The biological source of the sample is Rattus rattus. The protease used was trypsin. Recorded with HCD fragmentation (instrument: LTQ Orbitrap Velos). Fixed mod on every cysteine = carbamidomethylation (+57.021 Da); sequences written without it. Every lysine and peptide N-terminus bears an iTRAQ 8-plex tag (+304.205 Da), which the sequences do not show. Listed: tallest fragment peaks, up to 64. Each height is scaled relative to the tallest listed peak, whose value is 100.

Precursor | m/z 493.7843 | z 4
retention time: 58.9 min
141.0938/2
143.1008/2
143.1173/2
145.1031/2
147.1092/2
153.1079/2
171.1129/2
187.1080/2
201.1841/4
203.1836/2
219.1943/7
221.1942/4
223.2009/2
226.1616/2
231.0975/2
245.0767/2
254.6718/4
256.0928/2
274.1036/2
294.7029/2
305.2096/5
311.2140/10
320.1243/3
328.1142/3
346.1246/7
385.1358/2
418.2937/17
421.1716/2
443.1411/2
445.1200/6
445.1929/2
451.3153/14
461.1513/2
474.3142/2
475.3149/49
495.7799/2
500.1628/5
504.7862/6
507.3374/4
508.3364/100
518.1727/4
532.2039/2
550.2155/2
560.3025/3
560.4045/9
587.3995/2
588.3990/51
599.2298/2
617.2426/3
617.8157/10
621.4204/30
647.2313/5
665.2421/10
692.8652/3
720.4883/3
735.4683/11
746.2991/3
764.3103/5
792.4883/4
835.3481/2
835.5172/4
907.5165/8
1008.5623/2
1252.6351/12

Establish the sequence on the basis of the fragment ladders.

The precursor appears at m/z 493.7843 with charge 4+; its neutral mass is 1971.108 Da.

Reading from the C-terminal end, the y series starts at water plus a proton (19.018):
y1 451.3153: +432.2975 = K(+304.21)
y2 508.3364: +57.0211 = G
y3 621.4204: +113.0840 = L/I
y4 720.4883: +99.0679 = V
y5 835.5172: +115.0289 = D
Delta mass, final y ion to intact peptide (MH+): 1136.60 = residues left unassigned

b series | from N-terminus | start H+ (1.007):
b1 418.2937: +417.2864 = L/I with the terminal +304.21
b2 475.3149: +57.0212 = G
b3 588.3990: +113.0841 = L/I
b4 735.4683: +147.0693 = F
b5 792.4883: +57.0200 = G
b6 907.5165: +115.0282 = D
b7 1008.5623: +101.0458 = T
b9 1252.6351: +244.0728 = a gap consistent with D + E, or M(+15.99) + P

Across the two ladders, b 1008.5623 to the complement of y 835.5172: 129.04 = E

The matched peptide is LGIFGDTEDVLGK, calculated mass 1971.114 Da. The masses do not tell L from I, so that choice is not read from the ladders.

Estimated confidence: very strong, 99%
Explained peaks: y1 = 451.3153; y1++ = 226.1616; y2 = 508.3364; y2++ = 254.6718; y3 = 621.4204; y3++ = 311.2140; y4 = 720.4883; y5 = 835.5172; y10++ = 692.8652; b1 = 418.2937; b2 = 475.3149; b3 = 588.3990; b4 = 735.4683; b5 = 792.4883; b6 = 907.5165; b7 = 1008.5623; b9 = 1252.6351; a3 = 560.4045; GI-CO internal = 143.1173; GI internal = 171.1129; TE internal = 231.0975; ED internal = 245.0767; GDT-H2O internal = 256.0928; GDT internal = 274.1036; FGD internal = 320.1243; DTE-H2O internal = 328.1142; DTE internal = 346.1246; FGDT internal = 421.1716; TEDV internal = 445.1929; DTED internal = 461.1513; cleaved tag = 305.2096